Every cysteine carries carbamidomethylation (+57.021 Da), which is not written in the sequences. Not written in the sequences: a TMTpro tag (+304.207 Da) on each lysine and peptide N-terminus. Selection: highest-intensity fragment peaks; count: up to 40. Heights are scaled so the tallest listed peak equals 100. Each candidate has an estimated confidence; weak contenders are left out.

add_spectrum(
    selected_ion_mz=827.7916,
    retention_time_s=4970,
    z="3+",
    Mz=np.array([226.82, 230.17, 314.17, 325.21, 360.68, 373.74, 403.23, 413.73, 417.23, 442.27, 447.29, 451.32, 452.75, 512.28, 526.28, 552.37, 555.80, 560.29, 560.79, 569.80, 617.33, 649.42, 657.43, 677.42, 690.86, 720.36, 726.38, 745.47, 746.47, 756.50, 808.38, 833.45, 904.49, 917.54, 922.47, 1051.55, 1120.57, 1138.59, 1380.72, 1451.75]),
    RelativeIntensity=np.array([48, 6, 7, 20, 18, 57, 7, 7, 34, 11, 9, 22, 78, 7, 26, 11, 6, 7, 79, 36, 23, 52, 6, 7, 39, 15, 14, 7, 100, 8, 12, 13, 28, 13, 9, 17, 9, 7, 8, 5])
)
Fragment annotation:
451.32 y1 +K
552.37 y2 +T
649.42 y3 +P
325.21 y3^2+
746.47 y4 +P
373.74 y4^2+
917.54 y6 +GN
442.27 b1 +H
720.36 b3 +YD
360.68 b3^2+
833.45 b4 +L
417.23 b4^2+
904.49 b5 +A
452.75 b5^2+
1051.55 b6 +F
526.28 b6^2+
1138.59 b7 +S
569.80 b7^2+
1380.72 b9 +LE
690.86 b9^2+
1451.75 b10 +A
726.38 b10^2+
1120.57 b7-H2O
560.79 b7-H2O^2+
617.33 b8-H2O^2+
314.17 int LEA
Peptide matches:
1. HYDLAFSLEALGNPPTK: very strong, 99%
Molecular formula: C102[13C]14H179N23[15N]4O32 | Explained intensity: 84% | Backbone bonds with an ion: 13 of 16 | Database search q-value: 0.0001 | Organism: Bdellovibrio bacteriovorus | Observed mass: 2480.353 Da

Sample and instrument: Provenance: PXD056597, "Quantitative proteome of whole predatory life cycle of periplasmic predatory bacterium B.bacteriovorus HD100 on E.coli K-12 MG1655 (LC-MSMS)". The sample is from Bdellovibrio bacteriovorus HD100. Sample details: strain: HD100 and K-12 MG1655; material: cell pellet; genotype: wild type; medium: Ca/HEPES buffer. The peptides come from proteins digested with trypsin. Instrument for these spectra: Orbitrap Fusion Lumos.